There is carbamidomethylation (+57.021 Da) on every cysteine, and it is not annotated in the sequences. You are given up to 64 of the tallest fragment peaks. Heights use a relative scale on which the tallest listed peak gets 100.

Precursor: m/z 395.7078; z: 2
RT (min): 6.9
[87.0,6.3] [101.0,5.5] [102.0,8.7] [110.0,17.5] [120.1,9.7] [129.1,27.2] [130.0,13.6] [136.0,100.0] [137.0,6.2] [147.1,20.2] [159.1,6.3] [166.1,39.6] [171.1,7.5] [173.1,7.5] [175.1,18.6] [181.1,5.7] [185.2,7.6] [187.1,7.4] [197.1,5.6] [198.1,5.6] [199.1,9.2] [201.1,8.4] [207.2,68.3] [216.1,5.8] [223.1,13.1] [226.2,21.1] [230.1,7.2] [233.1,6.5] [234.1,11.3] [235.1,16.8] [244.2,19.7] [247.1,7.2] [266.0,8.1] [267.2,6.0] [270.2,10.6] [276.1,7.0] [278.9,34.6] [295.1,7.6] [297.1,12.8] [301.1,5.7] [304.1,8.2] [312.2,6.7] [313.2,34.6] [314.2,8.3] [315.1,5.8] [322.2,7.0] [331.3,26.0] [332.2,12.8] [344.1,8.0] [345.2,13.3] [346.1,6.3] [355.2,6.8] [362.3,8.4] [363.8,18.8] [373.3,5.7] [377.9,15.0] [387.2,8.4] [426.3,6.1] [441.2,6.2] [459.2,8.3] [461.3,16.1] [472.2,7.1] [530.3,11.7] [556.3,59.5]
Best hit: AYPQSPK [98%]
Monoisotopic mass: 789.4021 Da
Precursor error: -1.3 ppm
Explained intensity: 47%
Bonds covered: 5 of 6
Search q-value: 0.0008
Protein: MAP7 domain-containing protein 2 (MAP7D2, Q96T17)
Precursor neutral mass: 789.401 Da
Order not shown by the fragments: A1-Y2
Identified fragments: y1 at 147.1, y2 at 244.2, y3 at 331.3, y4 at 459.2, y5 at 556.3, y5²⁺ at 278.9, b2 at 235.1, y2-H2O at 226.2, y3-H2O at 313.2, y4-H2O at 441.2, b5-NH3 at 530.3, a2 at 207.2, a3 at 304.1, imm(Y) at 136.0

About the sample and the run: Species listed for the study: Homo sapiens and Human coronavirus OC43. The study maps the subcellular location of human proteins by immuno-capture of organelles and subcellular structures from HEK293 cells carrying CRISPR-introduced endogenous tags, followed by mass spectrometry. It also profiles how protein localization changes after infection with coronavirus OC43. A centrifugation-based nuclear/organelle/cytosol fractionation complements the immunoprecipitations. Proteolysis: trypsin. The instrument was Orbitrap Fusion Lumos, and the fragmentation method was HCD. Low-resolution MS/MS; allow 0.5 m/z on fragment masses.